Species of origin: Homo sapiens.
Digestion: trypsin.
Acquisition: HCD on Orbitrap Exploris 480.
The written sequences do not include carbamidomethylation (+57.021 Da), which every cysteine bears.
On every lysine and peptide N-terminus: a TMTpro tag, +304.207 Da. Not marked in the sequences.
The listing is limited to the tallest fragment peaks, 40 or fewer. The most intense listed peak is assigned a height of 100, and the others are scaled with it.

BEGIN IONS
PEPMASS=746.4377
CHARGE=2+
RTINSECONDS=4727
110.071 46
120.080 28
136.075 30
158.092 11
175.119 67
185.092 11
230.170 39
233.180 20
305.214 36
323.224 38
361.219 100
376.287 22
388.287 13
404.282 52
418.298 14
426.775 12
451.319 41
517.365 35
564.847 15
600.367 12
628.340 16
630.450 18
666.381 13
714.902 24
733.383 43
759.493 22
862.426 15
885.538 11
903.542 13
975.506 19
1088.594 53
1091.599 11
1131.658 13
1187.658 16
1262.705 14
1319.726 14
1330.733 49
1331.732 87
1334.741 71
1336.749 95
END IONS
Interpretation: VLIEGSIN[+0.9840]SVR (0.99)
Explained intensity: 42%
Cleavages seen: 7 of 10
Protein: Actin-related protein 2/3 complex subunit 4 (ARPC4, P59998)
Observed mass: 1490.861 Da
Explained peaks:
y3	361.219
y1	175.119
y10	1088.594
b1	404.282
y7	733.383
tag ion	305.214
b2	517.365
b4	759.493
a1	376.287
y9	975.506
b3	630.450
y8	862.426
b6	903.542
b8	1131.658
b6-H2O	885.538
y1-NH3	158.092